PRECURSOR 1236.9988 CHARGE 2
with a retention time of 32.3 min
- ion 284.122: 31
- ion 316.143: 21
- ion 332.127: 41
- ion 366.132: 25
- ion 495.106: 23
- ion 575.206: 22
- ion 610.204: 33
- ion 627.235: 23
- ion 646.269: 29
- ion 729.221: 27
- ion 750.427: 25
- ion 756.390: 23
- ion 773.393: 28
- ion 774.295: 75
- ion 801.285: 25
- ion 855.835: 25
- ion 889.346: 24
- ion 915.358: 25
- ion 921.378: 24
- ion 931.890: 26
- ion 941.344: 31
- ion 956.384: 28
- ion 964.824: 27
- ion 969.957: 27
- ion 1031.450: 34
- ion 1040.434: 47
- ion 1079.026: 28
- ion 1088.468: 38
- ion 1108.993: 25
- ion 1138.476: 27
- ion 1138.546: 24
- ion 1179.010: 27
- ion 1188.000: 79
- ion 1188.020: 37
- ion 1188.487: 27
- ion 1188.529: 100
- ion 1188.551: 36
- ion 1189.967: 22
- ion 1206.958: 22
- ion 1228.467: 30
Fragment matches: b_8 774.295, y_21-98^2 1088.468, parent-98^2 1188.020, parent-98^2 iso1 1188.529, parent-17^2 1228.467
Peptide: AQDGAAMEMQPLKS[Phospho]EEGGDGDEK, weak, 60%; else PPVDC[Carbamidomethyl]VRANELC[Carbamidomethyl]AAESNC[Carbamidomethyl]S[Phospho]SR isolated at M+1, very weak, 15%
Another sequence also explains some of the peaks.
Observed mass: 2471.983 Da

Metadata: The material is from Homo sapiens. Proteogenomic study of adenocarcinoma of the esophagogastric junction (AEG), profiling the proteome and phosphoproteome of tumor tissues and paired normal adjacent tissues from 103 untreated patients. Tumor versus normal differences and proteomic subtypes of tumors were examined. Cleaved with trypsin. Run on autoflex.